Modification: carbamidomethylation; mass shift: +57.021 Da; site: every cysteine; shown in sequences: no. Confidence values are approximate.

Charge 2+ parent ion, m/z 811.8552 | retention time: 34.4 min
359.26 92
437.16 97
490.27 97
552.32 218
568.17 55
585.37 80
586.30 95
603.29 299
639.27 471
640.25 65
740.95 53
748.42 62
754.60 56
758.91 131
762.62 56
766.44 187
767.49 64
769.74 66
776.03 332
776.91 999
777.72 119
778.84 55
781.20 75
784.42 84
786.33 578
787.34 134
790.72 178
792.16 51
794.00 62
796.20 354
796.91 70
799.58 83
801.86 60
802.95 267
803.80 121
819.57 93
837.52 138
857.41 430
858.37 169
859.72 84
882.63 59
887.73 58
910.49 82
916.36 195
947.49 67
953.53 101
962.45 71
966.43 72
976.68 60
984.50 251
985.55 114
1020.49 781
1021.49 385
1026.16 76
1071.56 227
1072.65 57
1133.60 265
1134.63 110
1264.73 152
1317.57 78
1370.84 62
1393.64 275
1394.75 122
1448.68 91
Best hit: TQEMIYAFSDMMR
Estimated confidence: 0.99
Next best: -
Modified residues: none; Elemental formula: C69H107N17O22S3; Error: +1.2 ppm; Share of listed intensity explained: 62%; Measured neutral mass: 1621.696 Da; Residues whose order the peaks leave open: T1-Q2
Peaks accounted for:
m/z 437.16: y3
m/z 552.32: y4
m/z 639.27: y5
m/z 786.33: y6
m/z 857.41: y7
m/z 1020.49: y8
m/z 1133.60: y9
m/z 1264.73: y10
m/z 1393.64: y11
m/z 359.26: b3
m/z 490.27: b4
m/z 603.29: b5
m/z 766.44: b6
m/z 837.52: b7
m/z 984.50: b8
m/z 1071.56: b9
m/z 1317.57: b11
m/z 1448.68: b12
m/z 585.37: b5-H2O
m/z 586.30: b5-NH3
m/z 748.42: b6-H2O
m/z 966.43: b8-H2O
m/z 802.95: parent-H2O(2+)
m/z 640.25: y5 13C
m/z 767.49: b6 13C
m/z 787.34: y6 13C
m/z 858.37: y7 13C
m/z 985.55: b8 13C
m/z 1021.49: y8 13C
m/z 1072.65: b9 13C
m/z 1134.63: y9 13C
m/z 1394.75: y11 13C

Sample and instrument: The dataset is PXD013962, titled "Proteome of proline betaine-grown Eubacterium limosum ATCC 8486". Sample: Eubacterium limosum. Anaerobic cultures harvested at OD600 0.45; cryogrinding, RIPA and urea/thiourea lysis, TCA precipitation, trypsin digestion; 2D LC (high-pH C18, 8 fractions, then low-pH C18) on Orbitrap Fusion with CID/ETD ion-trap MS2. Proteolytic enzyme: trypsin. Acquired on Orbitrap Fusion. Low-resolution MS/MS; allow 0.5 m/z on fragment masses.